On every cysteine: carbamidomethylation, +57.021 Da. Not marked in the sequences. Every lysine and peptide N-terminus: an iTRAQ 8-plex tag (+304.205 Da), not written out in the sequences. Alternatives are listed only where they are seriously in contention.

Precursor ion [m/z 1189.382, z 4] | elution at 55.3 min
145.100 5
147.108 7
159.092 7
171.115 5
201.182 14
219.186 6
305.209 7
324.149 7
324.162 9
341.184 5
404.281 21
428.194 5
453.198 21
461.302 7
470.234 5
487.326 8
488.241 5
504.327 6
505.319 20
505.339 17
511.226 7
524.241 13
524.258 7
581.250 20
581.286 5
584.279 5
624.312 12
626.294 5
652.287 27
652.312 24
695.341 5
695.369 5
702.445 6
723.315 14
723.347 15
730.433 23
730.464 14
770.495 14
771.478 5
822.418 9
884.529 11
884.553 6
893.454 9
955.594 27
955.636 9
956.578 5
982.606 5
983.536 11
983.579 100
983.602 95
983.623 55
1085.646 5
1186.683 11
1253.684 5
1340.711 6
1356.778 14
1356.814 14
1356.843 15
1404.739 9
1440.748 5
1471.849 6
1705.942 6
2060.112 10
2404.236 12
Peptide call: VTPQPGVPPEEAGAAVAAESSTGTWTTVWTDGLTSLDRYK
Certainty: fairly confident
Calculated mass: 4753.4337 Da
Intensity explained: 36%
Cleavages seen: 11 of 39
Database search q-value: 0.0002
Measured neutral mass: 4753.499 Da
Ions assigned:
immonium W	159.092
b1	404.281
int. PPEE	453.198
b2-H2O	487.326
b2	505.319
a4	702.445
b4	730.433
y3	770.495
b6	884.529
a7	955.594
b7	983.579
y6	1085.646
y7	1186.683
y9	1356.778
y15	2060.112
y18	2404.236

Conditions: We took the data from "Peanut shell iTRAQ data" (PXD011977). organism=Arachis hypogaea. Sample details: run type: fraction series; material: shell; extract: high-pH reversed-phase peptide fraction; itraq channels: mixed treatment conditions. Cleavage enzyme: trypsin. Source instrument: TripleTOF 5600.